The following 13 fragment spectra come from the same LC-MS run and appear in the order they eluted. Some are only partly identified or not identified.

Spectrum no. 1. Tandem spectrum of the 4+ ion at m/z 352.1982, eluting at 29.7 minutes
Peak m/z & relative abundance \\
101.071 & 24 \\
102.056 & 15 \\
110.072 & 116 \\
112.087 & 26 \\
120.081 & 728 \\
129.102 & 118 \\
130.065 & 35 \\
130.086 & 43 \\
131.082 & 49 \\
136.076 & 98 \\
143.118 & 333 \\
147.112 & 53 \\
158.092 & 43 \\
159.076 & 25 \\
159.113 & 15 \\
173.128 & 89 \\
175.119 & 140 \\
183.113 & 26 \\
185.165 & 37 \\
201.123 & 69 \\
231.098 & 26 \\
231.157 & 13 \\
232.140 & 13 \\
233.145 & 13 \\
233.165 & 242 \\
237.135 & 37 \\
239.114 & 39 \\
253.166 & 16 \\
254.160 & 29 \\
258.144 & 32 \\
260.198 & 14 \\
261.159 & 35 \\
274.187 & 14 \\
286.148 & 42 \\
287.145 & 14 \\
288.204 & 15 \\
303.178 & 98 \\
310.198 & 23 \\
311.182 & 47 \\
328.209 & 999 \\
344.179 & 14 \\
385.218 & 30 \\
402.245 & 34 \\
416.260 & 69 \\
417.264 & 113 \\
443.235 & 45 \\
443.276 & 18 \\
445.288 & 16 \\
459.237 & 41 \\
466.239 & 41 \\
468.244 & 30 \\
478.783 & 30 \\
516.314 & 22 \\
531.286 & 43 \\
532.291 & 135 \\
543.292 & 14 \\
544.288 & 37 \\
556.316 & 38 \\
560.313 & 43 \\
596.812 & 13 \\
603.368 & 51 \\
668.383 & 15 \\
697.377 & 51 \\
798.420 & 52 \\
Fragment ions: y1 = 175.119 | H immonium = 110.072 | y2 = 303.178 | y7 = 798.420 | y6 = 697.377 | y5 = 560.313 | y1-NH3 = 158.092 | y2-NH3 = 286.148 | y8-H2O 2+ = 459.237 | a2 = 185.165 | y10-H2O 2+ = 544.288 | y3 = 402.245 | y3-NH3 = 385.218 | y8 2+ = 468.244 | R-NH3 immonium = 112.087 | Q immonium = 101.071 | y5-NH3 = 543.292 | y11 2+ = 596.812
Leading candidate: VLSAVHTHSAVQR picked at isotope +1 [near certain]

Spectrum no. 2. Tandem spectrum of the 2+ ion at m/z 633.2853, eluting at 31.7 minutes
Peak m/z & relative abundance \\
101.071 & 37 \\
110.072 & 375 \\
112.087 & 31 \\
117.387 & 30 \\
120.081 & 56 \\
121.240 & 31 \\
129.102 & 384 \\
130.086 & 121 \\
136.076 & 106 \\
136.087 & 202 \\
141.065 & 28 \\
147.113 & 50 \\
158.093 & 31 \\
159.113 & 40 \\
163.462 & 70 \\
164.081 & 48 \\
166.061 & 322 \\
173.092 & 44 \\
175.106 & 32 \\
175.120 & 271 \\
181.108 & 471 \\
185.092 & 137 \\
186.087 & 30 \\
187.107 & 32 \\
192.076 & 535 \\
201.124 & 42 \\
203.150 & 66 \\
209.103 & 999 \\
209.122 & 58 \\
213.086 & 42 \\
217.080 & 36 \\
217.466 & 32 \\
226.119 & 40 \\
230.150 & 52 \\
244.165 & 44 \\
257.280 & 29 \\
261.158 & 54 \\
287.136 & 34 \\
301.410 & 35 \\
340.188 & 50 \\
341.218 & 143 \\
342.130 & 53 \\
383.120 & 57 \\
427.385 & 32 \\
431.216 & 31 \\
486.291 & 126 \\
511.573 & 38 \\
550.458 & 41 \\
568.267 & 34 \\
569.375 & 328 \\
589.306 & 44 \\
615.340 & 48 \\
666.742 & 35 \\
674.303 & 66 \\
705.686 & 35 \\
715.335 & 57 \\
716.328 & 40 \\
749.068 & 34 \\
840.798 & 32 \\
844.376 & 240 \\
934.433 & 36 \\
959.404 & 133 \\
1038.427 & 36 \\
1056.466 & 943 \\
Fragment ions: b2 = 209.103 | y8 = 1056.466 | a2 = 181.108 | H immonium = 110.072 | y1 = 175.120 | y6 = 844.376 | int PD-CO = 185.092 | y7 = 959.404 | Y immonium = 136.076 | y5 = 715.335 | F immonium = 120.081 | int PDE = 342.130 | int PD = 213.086 | y2-NH3 = 287.136 | y4 = 568.267 | R-NH3 immonium = 112.087 | y1-NH3 = 158.093
Leading candidate: AHPDEFTYER picked at isotope +1 [near certain]

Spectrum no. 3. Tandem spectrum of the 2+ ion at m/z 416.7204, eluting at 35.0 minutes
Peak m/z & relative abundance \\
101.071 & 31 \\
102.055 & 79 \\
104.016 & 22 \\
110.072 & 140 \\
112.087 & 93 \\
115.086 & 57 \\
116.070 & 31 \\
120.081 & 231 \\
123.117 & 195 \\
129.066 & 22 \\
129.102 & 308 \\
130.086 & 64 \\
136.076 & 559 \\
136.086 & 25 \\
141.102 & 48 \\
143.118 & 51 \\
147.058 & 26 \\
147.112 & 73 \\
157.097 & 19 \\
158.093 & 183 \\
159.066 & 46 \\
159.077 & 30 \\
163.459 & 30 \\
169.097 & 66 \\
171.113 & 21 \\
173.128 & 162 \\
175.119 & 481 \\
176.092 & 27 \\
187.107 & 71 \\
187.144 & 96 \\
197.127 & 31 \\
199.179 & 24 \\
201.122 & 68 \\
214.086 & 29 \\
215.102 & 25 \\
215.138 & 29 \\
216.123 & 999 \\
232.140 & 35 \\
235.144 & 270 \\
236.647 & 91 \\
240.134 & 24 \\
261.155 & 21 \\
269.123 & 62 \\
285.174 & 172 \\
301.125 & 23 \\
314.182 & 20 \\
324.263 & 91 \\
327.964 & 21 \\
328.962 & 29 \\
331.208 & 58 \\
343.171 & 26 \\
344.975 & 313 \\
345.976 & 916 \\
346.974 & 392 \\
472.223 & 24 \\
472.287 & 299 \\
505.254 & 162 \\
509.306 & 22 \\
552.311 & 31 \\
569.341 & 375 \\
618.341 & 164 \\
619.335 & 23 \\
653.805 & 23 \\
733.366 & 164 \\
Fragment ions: y1 = 175.119 | y1-NH3 = 158.093 | y5 = 618.341 | y6 = 733.366 | y4 = 505.254 | R-NH3 immonium = 112.087 | a2 = 187.107 | y3 = 331.208 | y2 = 232.140 | b2 = 215.102 | y3-NH3 = 314.182
Leading candidate: VDLC[+71.0371]VGR [very likely]

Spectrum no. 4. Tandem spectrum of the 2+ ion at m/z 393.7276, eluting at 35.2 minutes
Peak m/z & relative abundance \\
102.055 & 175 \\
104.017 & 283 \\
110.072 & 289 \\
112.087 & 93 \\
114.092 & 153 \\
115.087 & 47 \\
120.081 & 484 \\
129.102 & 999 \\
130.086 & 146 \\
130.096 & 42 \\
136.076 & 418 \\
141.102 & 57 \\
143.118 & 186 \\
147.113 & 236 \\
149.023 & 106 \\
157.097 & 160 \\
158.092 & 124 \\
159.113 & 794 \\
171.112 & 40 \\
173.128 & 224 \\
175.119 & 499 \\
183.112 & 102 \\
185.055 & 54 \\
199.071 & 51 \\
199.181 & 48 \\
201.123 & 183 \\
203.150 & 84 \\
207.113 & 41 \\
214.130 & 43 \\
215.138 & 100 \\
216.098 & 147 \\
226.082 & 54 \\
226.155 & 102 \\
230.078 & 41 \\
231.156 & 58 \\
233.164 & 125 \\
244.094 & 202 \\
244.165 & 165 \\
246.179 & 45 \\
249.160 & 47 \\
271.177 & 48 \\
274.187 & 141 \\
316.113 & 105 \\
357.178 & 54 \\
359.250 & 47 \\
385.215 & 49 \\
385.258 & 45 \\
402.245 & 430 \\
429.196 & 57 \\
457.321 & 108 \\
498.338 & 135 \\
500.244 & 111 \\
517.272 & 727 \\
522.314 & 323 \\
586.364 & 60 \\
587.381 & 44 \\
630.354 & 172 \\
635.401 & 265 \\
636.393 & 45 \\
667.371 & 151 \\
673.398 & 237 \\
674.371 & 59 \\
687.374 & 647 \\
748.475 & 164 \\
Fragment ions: a2 = 129.102 | y4 = 517.272 | y6 = 687.374 | y1 = 175.119 | y3 = 402.245 | y5 = 630.354 | b2 = 157.097 | y1-NH3 = 158.092 | y4-NH3 = 500.244 | R-NH3 immonium = 112.087 | y2-NH3 = 271.177
Leading candidate: VGLN(+0.98)NLR [very likely]

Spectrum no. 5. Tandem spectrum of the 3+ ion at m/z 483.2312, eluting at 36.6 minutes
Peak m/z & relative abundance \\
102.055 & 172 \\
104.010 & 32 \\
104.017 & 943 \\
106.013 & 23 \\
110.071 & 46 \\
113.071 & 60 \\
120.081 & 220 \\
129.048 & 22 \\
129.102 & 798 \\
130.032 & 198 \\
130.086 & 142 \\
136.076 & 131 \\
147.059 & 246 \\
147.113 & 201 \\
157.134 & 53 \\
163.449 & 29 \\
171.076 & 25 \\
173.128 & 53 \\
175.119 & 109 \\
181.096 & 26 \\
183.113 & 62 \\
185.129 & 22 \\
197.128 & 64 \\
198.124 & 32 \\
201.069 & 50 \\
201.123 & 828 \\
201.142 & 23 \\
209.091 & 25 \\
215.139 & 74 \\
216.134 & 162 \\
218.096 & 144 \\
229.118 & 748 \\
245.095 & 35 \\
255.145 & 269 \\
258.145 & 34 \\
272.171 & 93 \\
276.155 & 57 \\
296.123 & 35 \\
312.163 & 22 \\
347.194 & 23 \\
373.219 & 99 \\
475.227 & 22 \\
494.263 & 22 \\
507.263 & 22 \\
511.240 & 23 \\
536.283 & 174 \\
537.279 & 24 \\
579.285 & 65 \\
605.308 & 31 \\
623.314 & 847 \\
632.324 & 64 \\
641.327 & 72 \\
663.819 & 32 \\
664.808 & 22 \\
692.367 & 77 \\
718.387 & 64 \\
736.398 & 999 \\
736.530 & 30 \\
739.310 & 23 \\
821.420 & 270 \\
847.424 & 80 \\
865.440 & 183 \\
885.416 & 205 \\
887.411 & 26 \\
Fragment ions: y5-H2O = 623.314 | y1-H2O = 129.102 | y7-CH4SO = 821.420 | a1 = 147.059 | F immonium = 120.081 | y7 = 885.416 | y1 = 147.113 | E immonium = 102.055 | a2 = 218.096 | y1-NH3 = 130.086 | y5 = 641.327 | y2 = 276.155 | y2-H2O = 258.145 | y3 = 347.194 | int PM[+15.9949]FFAE = 739.310 | y5-H2O 2+ = 312.163 | y8 2+ = 507.263 | y4 = 494.263
Leading candidate: C[+71.0371]ATSKPM[+15.9949]FFAEK picked at isotope +1 [very likely]

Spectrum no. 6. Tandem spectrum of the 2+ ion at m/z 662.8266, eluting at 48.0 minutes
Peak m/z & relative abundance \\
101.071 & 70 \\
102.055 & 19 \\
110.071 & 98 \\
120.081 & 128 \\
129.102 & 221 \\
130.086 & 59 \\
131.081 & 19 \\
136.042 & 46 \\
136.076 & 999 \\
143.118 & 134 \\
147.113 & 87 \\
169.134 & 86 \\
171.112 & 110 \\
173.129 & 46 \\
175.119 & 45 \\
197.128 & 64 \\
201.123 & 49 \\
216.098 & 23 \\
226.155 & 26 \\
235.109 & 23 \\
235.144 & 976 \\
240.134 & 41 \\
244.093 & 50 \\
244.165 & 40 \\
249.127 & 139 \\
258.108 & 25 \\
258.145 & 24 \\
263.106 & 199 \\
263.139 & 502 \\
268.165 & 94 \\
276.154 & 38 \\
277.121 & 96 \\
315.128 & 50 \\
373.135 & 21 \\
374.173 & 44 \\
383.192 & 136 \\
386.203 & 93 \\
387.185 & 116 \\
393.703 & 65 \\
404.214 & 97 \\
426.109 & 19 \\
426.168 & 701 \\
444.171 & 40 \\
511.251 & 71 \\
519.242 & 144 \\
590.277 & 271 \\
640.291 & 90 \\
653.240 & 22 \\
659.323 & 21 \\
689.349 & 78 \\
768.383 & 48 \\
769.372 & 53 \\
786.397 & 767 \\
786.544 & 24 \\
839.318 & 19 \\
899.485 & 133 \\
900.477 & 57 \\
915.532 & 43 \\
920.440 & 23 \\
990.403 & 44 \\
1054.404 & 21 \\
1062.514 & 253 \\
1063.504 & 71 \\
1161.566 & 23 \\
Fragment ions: Y immonium = 136.076 | a2 = 235.144 | y7 = 786.397 | b3 = 426.168 | b2 = 263.139 | y5 = 590.277 | y9 = 1062.514 | y1-H2O = 129.102 | int VM(+31.99) = 263.106 | y4 = 519.242 | int M(+31.99)L-CO = 249.127 | int PVAD = 383.192 | int VA-CO = 143.118 | y8 = 899.485 | y3-NH3 = 387.185 | int VA = 171.112 | y3 = 404.214 | int M(+31.99)L = 277.121 | int PVA = 268.165 | y3-H2O = 386.203 | int PVADQE = 640.291 | y1 = 147.113 | int PV-CO = 169.134 | y6 = 689.349 | int PVADQ = 511.251 | Q immonium = 101.071 | y7 2+ = 393.703 | int PV = 197.128 | y1-NH3 = 130.086 | y7-NH3 = 769.372 | int ADQ = 315.128 | int DQ = 244.093 | y7-H2O = 768.383 | int M(+31.99)LP = 374.173 | int ADQE = 444.171 | y2 = 276.154 | int QE = 258.108 | y2-H2O = 258.145 | int VM(+31.99)-CO = 235.109 | int DQ-CO = 216.098 | int DQE = 373.135 | E immonium = 102.055
Leading candidate: YVM(+31.99)LPVADQEK [very likely]

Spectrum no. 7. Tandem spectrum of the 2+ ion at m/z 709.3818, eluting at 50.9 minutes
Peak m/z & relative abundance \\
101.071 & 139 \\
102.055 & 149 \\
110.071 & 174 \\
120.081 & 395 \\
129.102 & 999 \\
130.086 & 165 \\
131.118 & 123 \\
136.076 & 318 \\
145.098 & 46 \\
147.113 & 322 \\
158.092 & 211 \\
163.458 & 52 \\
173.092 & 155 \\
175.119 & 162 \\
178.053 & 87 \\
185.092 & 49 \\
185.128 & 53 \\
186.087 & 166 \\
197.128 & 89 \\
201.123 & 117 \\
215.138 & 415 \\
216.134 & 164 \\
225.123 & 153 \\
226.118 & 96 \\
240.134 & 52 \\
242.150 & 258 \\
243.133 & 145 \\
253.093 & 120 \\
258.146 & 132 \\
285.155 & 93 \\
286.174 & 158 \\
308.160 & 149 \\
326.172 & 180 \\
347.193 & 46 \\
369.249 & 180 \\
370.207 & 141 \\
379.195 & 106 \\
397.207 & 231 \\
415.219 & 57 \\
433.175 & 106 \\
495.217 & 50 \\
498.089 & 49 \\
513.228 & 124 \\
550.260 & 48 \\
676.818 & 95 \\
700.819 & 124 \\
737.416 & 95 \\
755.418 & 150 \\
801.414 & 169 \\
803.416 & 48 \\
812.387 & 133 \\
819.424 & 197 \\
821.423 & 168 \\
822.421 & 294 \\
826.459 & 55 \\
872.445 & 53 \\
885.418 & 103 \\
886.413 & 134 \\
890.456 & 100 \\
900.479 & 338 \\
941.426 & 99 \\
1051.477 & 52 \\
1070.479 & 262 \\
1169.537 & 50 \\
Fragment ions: y1-H2O = 129.102 | F immonium = 120.081 | y9 = 900.479 | y1 = 147.113 | b2 = 242.150 | y1-NH3 = 130.086 | b2-NH3 = 225.123 | b3 = 370.207 | Q immonium = 101.071 | y2-NH3 = 258.146 | y8 = 803.416
Leading candidate: LQQFPGGSVDLQK picked at isotope +1 [very likely]

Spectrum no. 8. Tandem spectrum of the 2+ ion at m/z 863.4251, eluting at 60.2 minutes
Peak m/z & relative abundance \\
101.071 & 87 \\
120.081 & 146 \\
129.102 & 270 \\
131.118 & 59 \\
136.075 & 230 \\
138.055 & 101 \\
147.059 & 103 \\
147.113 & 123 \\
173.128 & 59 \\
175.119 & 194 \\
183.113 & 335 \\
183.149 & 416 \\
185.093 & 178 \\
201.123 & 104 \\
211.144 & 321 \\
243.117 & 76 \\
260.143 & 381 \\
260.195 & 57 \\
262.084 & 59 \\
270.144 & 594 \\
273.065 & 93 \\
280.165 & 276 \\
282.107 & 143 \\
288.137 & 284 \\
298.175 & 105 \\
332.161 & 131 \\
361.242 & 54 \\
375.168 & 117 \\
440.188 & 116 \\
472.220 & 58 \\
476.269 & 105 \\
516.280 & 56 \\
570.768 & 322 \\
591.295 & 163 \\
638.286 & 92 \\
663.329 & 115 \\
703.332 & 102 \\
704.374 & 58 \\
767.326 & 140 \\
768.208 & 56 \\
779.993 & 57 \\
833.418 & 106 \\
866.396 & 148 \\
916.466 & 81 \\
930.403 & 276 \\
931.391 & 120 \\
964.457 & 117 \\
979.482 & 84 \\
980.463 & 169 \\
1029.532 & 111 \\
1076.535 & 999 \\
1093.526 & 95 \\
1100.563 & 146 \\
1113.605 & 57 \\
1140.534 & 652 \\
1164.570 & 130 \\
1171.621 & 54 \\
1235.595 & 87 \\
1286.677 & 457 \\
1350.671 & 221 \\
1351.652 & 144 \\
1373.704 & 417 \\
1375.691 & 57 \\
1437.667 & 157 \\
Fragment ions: y9-CH4SO = 1076.535 | y9 = 1140.534 | y11-CH4SO = 1286.677 | y12-CH4SO = 1373.704 | a2 = 260.143 | y9 2+ = 570.768 | b2 = 288.137 | int SPL-H2O = 280.165 | y7 = 930.403 | Y immonium = 136.075 | y11 = 1350.671 | y1 = 175.119 | y7-CH4SO = 866.396 | y6 = 767.326 | b3 = 375.168 | int SPL = 298.175 | y6-CH4SO = 703.332 | y5 = 638.286 | Q immonium = 101.071 | y10-H2O = 1235.595 | y8-CH4SO = 979.482 | b4 = 472.220
Leading candidate: IC[+71.0371]SPLPLYEM[+15.9949]QTSR picked at isotope +1 [very likely]

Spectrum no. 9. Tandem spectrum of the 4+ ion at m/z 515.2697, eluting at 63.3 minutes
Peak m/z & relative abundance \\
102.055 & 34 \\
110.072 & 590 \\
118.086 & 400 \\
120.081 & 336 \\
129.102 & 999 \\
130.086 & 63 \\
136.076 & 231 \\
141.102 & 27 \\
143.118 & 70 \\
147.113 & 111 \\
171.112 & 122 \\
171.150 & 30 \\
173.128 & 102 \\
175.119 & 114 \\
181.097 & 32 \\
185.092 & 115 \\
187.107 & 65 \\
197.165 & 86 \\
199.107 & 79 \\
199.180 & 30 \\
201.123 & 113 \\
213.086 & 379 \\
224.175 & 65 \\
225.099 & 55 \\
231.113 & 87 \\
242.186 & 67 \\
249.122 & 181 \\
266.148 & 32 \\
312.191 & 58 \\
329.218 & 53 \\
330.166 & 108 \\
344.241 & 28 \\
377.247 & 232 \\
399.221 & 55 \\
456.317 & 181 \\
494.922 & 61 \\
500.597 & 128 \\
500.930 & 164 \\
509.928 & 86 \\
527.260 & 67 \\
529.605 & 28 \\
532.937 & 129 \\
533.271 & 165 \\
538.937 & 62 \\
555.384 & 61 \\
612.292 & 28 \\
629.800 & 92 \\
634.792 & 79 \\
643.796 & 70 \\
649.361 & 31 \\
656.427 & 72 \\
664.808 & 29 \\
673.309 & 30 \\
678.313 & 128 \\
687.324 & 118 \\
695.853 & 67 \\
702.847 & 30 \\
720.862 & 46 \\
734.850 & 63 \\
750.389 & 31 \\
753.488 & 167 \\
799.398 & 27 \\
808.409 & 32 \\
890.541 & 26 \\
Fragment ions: H immonium = 110.072 | y1 = 118.086 | b7 2+ = 377.247 | b7 = 753.488 | y3 = 330.166 | b13 3+ = 509.928 | b2 = 242.186 | b12 2+ = 695.853 | b2-H2O = 224.175 | b14 3+ = 538.937 | b3-NH3 = 312.191 | int LSPT = 399.221 | b3 = 329.218 | b14-NH3 2+ = 799.398 | b8 = 890.541
Leading candidate: KLSPTLLHHTM(+15.99)DHSIPDV picked at isotope +1 [very likely]

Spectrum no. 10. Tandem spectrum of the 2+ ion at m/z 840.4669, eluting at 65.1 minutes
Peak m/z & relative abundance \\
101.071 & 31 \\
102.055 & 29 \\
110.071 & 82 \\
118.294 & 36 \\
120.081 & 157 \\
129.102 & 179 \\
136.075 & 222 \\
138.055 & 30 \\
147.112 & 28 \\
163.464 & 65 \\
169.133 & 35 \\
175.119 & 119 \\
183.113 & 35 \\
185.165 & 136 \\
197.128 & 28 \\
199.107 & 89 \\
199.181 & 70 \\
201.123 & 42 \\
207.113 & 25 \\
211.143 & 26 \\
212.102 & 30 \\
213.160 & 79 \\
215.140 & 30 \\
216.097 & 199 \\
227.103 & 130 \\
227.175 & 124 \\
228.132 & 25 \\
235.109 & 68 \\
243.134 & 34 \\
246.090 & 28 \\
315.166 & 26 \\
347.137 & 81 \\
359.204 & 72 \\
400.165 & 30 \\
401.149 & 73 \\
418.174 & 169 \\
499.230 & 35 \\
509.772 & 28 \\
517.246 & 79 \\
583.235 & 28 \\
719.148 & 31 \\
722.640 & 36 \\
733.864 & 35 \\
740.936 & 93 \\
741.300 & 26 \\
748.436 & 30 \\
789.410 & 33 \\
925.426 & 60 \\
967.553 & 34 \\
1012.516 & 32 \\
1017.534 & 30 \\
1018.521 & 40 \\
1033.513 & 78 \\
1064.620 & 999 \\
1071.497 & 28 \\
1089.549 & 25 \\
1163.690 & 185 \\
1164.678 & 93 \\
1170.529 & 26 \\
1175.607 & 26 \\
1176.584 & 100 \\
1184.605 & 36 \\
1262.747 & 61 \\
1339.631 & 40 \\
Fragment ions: y11 = 1064.620 | b2 = 216.097 | y12 = 1163.690 | b4 = 418.174 | int LV-CO = 185.165 | y1 = 175.119 | b3 = 347.137 | b5 = 517.246 | int LV = 213.160 | b4-NH3 = 401.149 | y13 = 1262.747 | b5-H2O = 499.230 | int VP-CO = 169.133 | y10 = 967.553 | Q immonium = 101.071 | b4-H2O = 400.165 | int NM = 246.090 | int VP = 197.128 | int VQ = 228.132
Leading candidate: TNMAVVPGAPVQGLVAR [very likely]

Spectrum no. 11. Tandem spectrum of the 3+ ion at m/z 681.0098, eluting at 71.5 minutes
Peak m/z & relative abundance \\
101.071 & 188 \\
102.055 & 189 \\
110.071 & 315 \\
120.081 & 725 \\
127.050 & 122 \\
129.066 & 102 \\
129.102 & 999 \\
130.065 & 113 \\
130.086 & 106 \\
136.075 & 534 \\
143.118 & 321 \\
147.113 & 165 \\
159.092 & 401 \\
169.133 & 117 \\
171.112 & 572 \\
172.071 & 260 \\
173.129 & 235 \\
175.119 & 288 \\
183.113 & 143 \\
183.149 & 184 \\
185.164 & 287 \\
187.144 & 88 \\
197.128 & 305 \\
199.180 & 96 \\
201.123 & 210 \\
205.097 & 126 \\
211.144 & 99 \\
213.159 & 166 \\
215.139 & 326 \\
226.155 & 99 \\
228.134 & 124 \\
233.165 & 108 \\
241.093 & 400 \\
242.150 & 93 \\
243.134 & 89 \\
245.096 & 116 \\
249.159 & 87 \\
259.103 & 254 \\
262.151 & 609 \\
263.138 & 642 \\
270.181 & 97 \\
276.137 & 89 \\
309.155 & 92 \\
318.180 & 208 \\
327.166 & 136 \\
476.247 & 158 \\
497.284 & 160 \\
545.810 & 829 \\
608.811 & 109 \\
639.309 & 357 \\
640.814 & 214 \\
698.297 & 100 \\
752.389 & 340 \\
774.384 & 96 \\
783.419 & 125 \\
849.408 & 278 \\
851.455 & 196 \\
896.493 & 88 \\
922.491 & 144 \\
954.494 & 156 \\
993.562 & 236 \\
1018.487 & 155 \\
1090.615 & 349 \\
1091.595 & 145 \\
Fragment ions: y2 = 262.151 | Y immonium = 136.075 | y5 = 639.309 | y6 = 752.389 | a2 = 215.139 | y1 = 175.119 | y7 = 851.455 | a1 = 102.055 | Q immonium = 101.071 | y4 = 476.247 | y8 = 922.491 | b2 = 243.134
Leading candidate: ELDDELM(+15.99)KQAVLYVDSR picked at isotope +1 [near certain]

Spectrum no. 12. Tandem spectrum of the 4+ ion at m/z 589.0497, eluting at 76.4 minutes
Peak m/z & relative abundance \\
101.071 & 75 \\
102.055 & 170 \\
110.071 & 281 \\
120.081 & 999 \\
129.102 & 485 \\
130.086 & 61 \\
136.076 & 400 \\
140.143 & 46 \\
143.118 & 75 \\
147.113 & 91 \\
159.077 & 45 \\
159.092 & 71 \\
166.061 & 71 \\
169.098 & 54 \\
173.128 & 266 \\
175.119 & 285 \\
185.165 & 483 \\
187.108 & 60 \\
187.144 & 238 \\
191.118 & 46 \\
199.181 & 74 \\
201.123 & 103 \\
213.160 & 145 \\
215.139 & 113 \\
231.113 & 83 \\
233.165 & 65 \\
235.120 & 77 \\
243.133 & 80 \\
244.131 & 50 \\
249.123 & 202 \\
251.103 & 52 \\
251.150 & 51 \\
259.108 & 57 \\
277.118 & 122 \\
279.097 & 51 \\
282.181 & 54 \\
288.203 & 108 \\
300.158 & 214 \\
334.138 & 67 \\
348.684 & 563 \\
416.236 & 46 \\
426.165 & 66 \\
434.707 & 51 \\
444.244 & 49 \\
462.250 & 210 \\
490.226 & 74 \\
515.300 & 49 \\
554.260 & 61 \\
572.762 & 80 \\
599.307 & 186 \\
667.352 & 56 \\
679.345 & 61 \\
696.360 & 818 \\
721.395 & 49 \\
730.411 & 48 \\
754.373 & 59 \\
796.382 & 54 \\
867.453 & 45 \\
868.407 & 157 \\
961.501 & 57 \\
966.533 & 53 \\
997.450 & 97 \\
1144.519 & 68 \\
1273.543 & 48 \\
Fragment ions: F immonium = 120.081 | y5 = 696.360 | y5 2+ = 348.684 | a2 = 185.165 | Y immonium = 136.076 | y1 = 175.119 | H immonium = 110.071 | int SI-CO = 173.128 | y4 2+ = 300.158 | y3 = 462.250 | int EF-CO = 249.123 | y4 = 599.307 | E immonium = 102.055 | y7 = 868.407 | b2 = 213.160 | int EF = 277.118 | int LE-CO = 215.139 | y2 = 288.203 | int SI = 201.123 | y8 = 997.450 | y9 2+ = 572.762 | int LE = 243.133 | int PH = 235.120 | y8-H2O 2+ = 490.226 | y9 = 1144.519 | int FEG = 334.138 | int DYF = 426.165 | int KDYF = 554.260 | int VS = 187.108 | int EF-H2O = 259.108 | b3-H2O = 282.181 | int VS-H2O = 169.098 | b8 = 966.533 | int DY-CO = 251.103 | int DY = 279.097 | y7 2+ = 434.707 | int KD = 244.131 | int SIKD = 444.244
Leading candidate: IVSIKDYFLEFEGDPHC[+71.0371]LR picked at isotope +1 [very likely]

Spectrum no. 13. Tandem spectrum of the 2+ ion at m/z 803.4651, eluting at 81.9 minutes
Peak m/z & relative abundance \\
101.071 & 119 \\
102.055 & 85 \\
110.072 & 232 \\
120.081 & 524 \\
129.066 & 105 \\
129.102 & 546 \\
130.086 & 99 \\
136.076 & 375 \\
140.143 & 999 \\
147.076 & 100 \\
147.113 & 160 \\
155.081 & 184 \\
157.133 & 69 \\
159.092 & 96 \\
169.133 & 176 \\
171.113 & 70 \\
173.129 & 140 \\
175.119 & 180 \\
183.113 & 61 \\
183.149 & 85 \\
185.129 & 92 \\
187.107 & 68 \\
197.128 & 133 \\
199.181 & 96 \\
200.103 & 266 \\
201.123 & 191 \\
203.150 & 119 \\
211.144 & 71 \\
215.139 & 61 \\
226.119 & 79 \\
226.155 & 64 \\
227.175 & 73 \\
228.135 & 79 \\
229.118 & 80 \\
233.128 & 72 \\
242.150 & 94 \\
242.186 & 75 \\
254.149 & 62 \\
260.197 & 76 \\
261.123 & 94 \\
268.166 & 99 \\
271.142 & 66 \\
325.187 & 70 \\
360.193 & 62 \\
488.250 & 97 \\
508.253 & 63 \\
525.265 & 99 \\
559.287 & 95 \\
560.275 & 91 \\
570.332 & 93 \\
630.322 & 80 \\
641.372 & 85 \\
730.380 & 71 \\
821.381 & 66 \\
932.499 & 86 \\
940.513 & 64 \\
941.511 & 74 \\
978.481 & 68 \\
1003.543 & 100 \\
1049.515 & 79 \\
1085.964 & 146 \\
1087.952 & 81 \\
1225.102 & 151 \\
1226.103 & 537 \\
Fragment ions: nothing assigned
Leading candidate: unidentified

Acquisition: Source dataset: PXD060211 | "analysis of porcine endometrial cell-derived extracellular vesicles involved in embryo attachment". Species sampled: Sus scrofa domesticus. Protease for the digest: trypsin. Tandem mass spectra were obtained on Q Exactive.